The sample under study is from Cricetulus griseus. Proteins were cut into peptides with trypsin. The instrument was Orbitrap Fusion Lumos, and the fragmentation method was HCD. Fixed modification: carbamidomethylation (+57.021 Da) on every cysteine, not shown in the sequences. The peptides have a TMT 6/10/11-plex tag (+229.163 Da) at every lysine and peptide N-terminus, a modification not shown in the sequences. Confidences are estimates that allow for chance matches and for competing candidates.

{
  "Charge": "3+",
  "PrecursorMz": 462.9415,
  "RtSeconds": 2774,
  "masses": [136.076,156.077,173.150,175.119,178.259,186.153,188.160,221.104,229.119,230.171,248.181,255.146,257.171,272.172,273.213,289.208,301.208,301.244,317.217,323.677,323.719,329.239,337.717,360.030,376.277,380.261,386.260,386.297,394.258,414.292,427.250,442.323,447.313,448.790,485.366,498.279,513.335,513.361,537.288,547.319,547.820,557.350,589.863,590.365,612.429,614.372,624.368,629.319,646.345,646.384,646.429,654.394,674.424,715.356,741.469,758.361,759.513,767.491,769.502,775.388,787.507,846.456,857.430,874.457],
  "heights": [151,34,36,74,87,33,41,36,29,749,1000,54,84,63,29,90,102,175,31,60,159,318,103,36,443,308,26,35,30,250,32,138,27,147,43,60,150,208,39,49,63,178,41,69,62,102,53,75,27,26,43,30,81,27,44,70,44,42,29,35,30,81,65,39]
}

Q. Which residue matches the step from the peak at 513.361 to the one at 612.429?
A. Delta = 99.068; match: valine (V) (residue mass 99.068).

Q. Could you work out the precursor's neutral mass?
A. 1385.803 Da; that is (m/z − 1.00728) times 3.

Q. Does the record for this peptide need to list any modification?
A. No, there is none to report.

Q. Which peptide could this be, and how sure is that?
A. ALVVEMSRPR
Conf.: 0.99

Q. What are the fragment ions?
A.
mz,ion
175.119,y1
230.171,whole tag
255.146,y2-NH3
272.172,y2
273.213,a1
301.208,b1
323.677,y5++
386.297,a2
414.292,b2
485.366,a3
498.279,y4-NH3
513.361,b3
612.429,b4
629.319,y5-NH3
646.345,y5
741.469,b5
758.361,y6-NH3
775.388,y6
857.430,y7-NH3
874.457,y7

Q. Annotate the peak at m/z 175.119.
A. Ion: y1. m/z: 175.119. Corresponds to the last residue (R), charge 1+.

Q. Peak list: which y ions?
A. y1, y2, y5, y6 and y7.

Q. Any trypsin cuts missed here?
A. None.